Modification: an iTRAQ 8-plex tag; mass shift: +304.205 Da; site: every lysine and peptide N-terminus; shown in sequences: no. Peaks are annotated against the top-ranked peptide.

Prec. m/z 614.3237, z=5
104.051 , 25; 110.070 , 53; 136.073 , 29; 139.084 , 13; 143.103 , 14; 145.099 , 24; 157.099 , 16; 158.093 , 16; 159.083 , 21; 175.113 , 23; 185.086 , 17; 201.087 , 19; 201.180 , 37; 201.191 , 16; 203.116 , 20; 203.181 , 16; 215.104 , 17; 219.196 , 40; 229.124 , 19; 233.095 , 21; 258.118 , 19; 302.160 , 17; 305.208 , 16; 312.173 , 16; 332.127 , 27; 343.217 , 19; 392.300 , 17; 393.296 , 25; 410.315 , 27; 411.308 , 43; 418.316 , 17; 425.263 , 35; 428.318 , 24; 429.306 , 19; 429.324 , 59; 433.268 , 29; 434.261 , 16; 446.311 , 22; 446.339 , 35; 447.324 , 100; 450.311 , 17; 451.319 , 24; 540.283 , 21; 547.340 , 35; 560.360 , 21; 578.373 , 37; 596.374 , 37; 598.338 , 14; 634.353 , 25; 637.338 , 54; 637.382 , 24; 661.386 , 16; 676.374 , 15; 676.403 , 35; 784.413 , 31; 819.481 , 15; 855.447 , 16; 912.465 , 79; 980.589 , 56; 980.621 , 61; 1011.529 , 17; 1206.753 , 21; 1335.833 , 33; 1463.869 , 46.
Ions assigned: 312.173 (y2 +HR) | 425.263 (y3 +L) | 540.283 (y4 +D) | 637.338 (y5 +P) | 784.413 (y6 +F) | 855.447 (y7 +A) | 912.465 (y8 +G) | 1011.529 (y9 +V) | 433.268 (b1 +Q) | 980.589 (b3 +KD) | 547.340 (b4(2+) +L) | 1206.753 (b5 +L) | 1335.833 (b6 +E) | 1463.869 (b7 +Q) | 158.093 (y1-NH3) | 332.127 (MAE internal) | 104.051 (imm M) | 110.070 (imm H)
Peptide: QKDLLEQMMAEMVGAFPDLHR (firm)
Mods: only the fixed ones
Chemical formula: C120[13C]14H219N35[15N]2O38S3
Calculated mass: 3066.5914 Da
Mass error: -3.0 ppm
Intensity explained: 34%
Protein match: TraB domain containing (TRABD, A0ABI7ZV60)
Residues: 319-339
Organism: Felis catus
Residues the ladder does not order: K2-D3, M8-M12, H20-R21

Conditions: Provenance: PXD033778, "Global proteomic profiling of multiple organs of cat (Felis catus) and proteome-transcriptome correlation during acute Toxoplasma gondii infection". The sample under study is from Felis catus. Conditions of this sample: time: 7 days post-infection. Digestion: trypsin. Measured on TripleTOF 5600.